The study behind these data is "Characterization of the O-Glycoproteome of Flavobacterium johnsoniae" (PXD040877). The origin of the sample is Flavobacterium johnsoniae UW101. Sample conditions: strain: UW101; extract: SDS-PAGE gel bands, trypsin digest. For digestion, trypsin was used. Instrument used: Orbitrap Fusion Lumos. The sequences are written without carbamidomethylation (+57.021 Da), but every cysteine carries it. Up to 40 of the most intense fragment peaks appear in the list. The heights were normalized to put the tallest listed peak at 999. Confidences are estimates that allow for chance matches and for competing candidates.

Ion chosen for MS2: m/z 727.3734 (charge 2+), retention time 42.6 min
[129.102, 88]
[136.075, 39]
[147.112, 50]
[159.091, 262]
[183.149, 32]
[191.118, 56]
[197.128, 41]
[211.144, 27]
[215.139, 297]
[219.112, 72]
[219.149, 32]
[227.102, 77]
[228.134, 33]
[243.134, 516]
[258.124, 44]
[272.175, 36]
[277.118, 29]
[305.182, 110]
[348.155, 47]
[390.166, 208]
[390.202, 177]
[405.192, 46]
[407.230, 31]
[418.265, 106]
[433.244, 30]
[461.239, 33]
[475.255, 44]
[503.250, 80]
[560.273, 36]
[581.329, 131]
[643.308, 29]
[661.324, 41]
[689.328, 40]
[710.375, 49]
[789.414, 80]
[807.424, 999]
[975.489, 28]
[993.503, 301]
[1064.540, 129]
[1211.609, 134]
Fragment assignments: 129.102 (y1-H2O), 136.075 (immonium Y), 147.112 (y1), 159.091 (immonium W), 191.118 (internal FA-CO), 215.139 (a2), 219.112 (internal FA), 227.102 (internal PE), 243.134 (b2), 258.124 (internal AW), 277.118 (internal EF), 305.182 (y3), 348.155 (internal EFA), 390.166 (internal PEY), 390.202 (b3), 405.192 (internal FAW), 418.265 (y4), 433.244 (a4), 461.239 (b4), 503.250 (internal PEYI), 560.273 (internal PEYIG), 581.329 (y5), 710.375 (y6), 789.414 (y7-H2O), 807.424 (y7), 975.489 (y8-H2O), 993.503 (y8), 1064.540 (y9), 1211.609 (y10)
Proposed peptide: LEFAWPEYIGTK (0.99)
Modifications: none
Calculated mass: 1452.7289 Da
Cleavages seen: 9 of 11
Taxon: Flavobacterium johnsoniae
Measured neutral mass: 1452.732 Da
Order taken from the database: L1-E2, G10-T11